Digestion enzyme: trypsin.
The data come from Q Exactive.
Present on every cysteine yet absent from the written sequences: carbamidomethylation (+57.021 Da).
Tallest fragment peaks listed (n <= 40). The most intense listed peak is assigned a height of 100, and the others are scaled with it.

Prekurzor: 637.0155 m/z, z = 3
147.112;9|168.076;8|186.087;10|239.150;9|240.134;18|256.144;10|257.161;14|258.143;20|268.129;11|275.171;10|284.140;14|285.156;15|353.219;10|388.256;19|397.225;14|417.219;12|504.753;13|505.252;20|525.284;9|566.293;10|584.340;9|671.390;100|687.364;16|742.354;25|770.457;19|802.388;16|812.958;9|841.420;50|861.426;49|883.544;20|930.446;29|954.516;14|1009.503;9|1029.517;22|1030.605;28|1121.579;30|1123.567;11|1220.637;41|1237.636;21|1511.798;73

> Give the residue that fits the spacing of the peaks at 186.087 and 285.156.
The step is 99.069; valine (V) has residue mass 99.068 and matches it.

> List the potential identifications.
QGVIGEGTHFLVPWLQK 0.99

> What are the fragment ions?
- 147.112: y1
- 168.076: b2-H2O
- 186.087: b2
- 256.144: int. PW-CO
- 257.161: a3
- 258.143: y2-NH3
- 268.129: b3-NH3
- 275.171: y2
- 284.140: int. PW
- 285.156: b3
- 388.256: y3
- 397.225: int. PWL
- 504.753: b10-H2O²⁺
- 525.284: int. PWLQ
- 566.293: b6-H2O
- 584.340: y9²⁺
- 671.390: y5
- 770.457: y6
- 812.958: y14²⁺
- 861.426: b9-H2O
- 883.544: y7
- 1030.605: y8
- 1121.579: b11-H2O
- 1220.637: b12-H2O
- 1511.798: y13

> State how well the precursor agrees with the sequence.
From the calculated m/z, 637.0159, an error of -0.6 ppm follows.

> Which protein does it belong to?
Prohibitin (PHB1, Q59SS4), residues 47 to 63 (other genes whose proteins hold it: 1).

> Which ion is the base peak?
At m/z 671.390 the ion is y5, which denotes the last 5 residues (PWLQK), charge 1+.